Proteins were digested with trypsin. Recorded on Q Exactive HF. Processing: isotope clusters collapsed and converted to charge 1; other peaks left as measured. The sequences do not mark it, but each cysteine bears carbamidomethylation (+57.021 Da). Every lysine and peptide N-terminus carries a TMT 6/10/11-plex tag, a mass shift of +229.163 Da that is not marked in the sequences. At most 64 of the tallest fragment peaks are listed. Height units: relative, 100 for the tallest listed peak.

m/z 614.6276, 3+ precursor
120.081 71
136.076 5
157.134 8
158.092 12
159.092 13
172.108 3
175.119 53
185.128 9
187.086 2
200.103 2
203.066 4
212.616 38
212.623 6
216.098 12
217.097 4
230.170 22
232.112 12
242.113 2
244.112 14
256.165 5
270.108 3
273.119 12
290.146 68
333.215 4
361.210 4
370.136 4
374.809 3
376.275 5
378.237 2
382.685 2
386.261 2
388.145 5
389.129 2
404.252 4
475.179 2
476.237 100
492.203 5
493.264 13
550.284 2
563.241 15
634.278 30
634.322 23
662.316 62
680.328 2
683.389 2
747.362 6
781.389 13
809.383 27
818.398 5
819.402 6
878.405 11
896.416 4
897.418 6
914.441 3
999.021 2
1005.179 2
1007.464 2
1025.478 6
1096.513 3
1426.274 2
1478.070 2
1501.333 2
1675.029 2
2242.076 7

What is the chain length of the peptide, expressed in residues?
Number of residues: 14.

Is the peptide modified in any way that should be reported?
No, none.

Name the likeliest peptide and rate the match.
MDWFSQAIAASDDR
Probability: 99%

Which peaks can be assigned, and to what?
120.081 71 immonium F
136.076 5 unknown
157.134 8 internal AI-CO
158.092 12 y1-NH3
159.092 13 immonium W
172.108 3 internal QA-CO
175.119 53 y1
185.128 9 internal AI
187.086 2 unknown
200.103 2 internal QA
203.066 4 internal SD
212.616 38 unknown
212.623 6 unknown
216.098 12 internal SQ
217.097 4 unknown
230.170 22 tag ion
232.112 12 unknown
242.113 2 unknown
244.112 14 unknown
256.165 5 internal AIA
270.108 3 unknown
273.119 12 y2-NH3
290.146 68 y2
333.215 4 a1
361.210 4 b1
370.136 4 unknown
374.809 3 unknown
376.275 5 unknown
378.237 2 unknown
382.685 2 unknown
386.261 2 unknown
388.145 5 y3-NH3
389.129 2 internal ASDD
404.252 4 unknown
475.179 2 y4-NH3
476.237 100 b2
492.203 5 y4
493.264 13 unknown
550.284 2 unknown
563.241 15 y5
634.278 30 y6
634.322 23 a3
662.316 62 b3
680.328 2 unknown
683.389 2 unknown
747.362 6 y7
781.389 13 a4
809.383 27 b4
818.398 5 y8
819.402 6 unknown
878.405 11 b5-H2O
896.416 4 b5
897.418 6 unknown
914.441 3 unknown
999.021 2 unknown
1005.179 2 unknown
1007.464 2 unknown
1025.478 6 unknown
1096.513 3 unknown
1426.274 2 unknown
1478.070 2 unknown
1501.333 2 unknown
1675.029 2 unknown
2242.076 7 unknown